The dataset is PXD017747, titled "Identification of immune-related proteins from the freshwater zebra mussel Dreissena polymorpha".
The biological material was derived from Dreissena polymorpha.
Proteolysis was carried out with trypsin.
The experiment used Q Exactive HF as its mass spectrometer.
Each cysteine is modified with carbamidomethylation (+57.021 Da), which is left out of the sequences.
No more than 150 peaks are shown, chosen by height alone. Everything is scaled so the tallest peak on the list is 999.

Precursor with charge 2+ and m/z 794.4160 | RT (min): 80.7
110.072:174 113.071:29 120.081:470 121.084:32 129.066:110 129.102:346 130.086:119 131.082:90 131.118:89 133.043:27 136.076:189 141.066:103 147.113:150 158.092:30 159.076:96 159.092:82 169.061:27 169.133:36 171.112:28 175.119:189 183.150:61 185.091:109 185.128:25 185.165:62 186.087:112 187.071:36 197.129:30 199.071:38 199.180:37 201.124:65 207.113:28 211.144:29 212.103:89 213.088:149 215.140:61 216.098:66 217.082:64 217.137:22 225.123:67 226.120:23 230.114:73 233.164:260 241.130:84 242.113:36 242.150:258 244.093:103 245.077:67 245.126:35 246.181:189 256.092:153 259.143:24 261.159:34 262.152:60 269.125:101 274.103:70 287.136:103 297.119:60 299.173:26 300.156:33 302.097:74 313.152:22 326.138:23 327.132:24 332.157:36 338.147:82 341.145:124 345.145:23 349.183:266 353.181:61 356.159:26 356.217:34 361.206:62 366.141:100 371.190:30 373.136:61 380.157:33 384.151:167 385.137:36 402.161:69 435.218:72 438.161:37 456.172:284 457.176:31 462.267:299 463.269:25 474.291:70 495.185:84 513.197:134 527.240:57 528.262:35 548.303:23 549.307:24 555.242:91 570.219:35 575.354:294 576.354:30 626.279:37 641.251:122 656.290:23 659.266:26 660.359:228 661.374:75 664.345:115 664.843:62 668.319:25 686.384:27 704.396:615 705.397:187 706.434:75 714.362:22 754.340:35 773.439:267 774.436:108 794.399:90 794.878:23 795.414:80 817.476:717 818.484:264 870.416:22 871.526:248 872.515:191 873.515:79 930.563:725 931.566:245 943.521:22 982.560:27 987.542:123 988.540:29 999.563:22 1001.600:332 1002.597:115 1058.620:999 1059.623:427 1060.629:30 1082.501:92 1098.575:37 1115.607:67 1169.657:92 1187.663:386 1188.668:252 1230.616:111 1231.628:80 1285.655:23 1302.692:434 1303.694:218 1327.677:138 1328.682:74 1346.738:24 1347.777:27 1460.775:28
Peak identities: 147.113 (y1 +K), 246.181 (y2 +V), 361.206 (y3 +D), 474.291 (y4 +L), 660.359 (y6 +GE), 773.439 (y7 +L), 872.515 (y8 +V), 987.542 (y9 +D), 1115.607 (y10 +Q), 1230.616 (y11 +D), 1327.677 (y12 +P), 664.345 (y12^2+), 261.159 (b2 +LF), 129.102 (y1-H2O), 130.086 (y1-NH3), 1098.575 (y10-NH3), 233.164 (a2), 120.081 (Imm-F), 121.084 (Imm-F iso1), 664.843 (y12^2+ iso1), 774.436 (y7 iso1), 873.515 (y8 iso1), 988.540 (y9 iso1), 1231.628 (y11 iso1), 1328.682 (y12 iso1)
Possible sequences:
#1 LFPDQDVLGELDVK (confidence 99%)
Mods: none | Chemical formula: C72H114N16O24 | Precursor error: -1.1 ppm | Intensity explained: 20% | Species: Dreissena polymorpha | Neutral mass: 1586.817 Da | Stretches of unproven order: L1-F2, G9-E10